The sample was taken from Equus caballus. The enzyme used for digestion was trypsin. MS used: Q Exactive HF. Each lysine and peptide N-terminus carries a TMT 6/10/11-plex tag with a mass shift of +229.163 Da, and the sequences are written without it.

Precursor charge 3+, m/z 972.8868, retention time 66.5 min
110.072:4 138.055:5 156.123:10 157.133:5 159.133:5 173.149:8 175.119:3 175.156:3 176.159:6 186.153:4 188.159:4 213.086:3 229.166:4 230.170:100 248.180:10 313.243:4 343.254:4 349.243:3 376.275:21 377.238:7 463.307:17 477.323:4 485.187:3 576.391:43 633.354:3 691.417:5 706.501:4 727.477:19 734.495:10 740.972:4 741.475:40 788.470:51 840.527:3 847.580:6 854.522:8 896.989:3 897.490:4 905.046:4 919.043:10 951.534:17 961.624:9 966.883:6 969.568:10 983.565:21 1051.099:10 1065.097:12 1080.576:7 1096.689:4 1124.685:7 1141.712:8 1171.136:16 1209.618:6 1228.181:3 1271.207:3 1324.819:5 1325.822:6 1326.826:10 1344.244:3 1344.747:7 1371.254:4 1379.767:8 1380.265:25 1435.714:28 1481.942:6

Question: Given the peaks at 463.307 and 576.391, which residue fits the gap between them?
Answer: Observed difference: 113.084. Matching residue: leucine or isoleucine (L/I). Residue mass: 113.084.

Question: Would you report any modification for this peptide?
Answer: No.

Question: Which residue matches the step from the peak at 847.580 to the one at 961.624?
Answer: The interval measures 114.044 and matches asparagine (N), residue mass 114.043.

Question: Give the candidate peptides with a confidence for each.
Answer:
#1 FKLNYKPEEEYPDLSK 99%

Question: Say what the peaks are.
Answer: 376.275 -> y1, 463.307 -> y2, 576.391 -> y3, 691.417 -> y4, 788.470 -> y5, 951.534 -> y6, 1080.576 -> y7, 1209.618 -> y8, 1435.714 -> y10, 896.989 -> y11++, 377.238 -> b1, 734.495 -> b2, 847.580 -> b3, 961.624 -> b4, 1124.685 -> b5, 1481.942 -> b6, 741.475 -> b6++, 854.522 -> b8++, 919.043 -> b9++, 983.565 -> b10++, 1065.097 -> b11++, 1171.136 -> b13++, 349.243 -> a1, 706.501 -> a2, 1096.689 -> a5, 966.883 -> p-H2O+++, 213.086 -> PD internal, 485.187 -> PEEE internal, 230.170 -> cleaved tag, 897.490 -> y11++ isotope

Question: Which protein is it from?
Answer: Creatine kinase M-type (CKM, F7BR99), residues 10 to 25.

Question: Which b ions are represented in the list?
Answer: b1, b2, b3, b4, b5, b6, b8, b9, b10, b11 and b13.